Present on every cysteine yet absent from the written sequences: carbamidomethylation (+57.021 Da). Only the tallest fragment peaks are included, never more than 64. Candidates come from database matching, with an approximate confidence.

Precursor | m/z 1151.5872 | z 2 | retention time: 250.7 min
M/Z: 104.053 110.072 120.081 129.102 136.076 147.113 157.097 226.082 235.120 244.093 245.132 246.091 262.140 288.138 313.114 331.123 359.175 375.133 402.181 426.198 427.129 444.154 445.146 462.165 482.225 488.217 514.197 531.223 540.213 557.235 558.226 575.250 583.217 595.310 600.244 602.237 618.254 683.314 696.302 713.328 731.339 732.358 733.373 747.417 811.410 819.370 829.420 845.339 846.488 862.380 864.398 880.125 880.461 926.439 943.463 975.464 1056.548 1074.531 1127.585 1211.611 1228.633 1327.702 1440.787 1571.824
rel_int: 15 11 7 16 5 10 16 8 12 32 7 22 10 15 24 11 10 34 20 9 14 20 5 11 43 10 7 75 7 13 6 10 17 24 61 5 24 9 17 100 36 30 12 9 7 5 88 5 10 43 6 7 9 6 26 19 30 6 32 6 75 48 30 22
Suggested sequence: [+43.0058]-LMNESLMLVTALNPHIGYDK [almost certain]
Molecular formula: C101H164N26O31S2; Precursor error: +4.4 ppm; Share of listed intensity explained: 82%; Protein match: Fumarate hydratase, mitochondrial (FH, P07954); Location: 448-467; Species: Homo sapiens; Observed mass: 2301.160 Da
Peak identities: y1+ at 147.113, y2+ at 262.140, y4+ at 482.225, y5+ at 595.310, y7+ at 829.420, y8+ at 943.463, y9+ at 1056.548, y10+ at 1127.585, y11+ at 1228.633, y12+ at 1327.702, y13+ at 1440.787, y14+ at 1571.824, b1+ at 157.097, b2+ at 288.138, b3+ at 402.181, b4+ at 531.223, b5+ at 618.254, b6+ at 731.339, b7+ at 862.380, b8+ at 975.464, b9+ at 1074.531, y7-H2O+ at 811.410, y8-NH3+ at 926.439, y11-NH3+ at 1211.611, b4-NH3+ at 514.197, b5-H2O+ at 600.244, b6-H2O+ at 713.328, a1+ at 129.102, NE-H2O internal at 226.082, PH internal at 235.120, NE internal at 244.093, LM internal at 245.132, MN internal at 246.091, NES-H2O internal at 313.114, NES internal at 331.123, MNE internal at 375.133, MNES internal at 462.165, PHIGYD internal at 683.314, M immonium at 104.053, H immonium at 110.072, Y immonium at 136.076

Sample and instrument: Sample species: Homo sapiens. Experimental condition: material: cell line; strain: SNU119. Peptides were produced with trypsin as the protease. Fragmentation | HCD.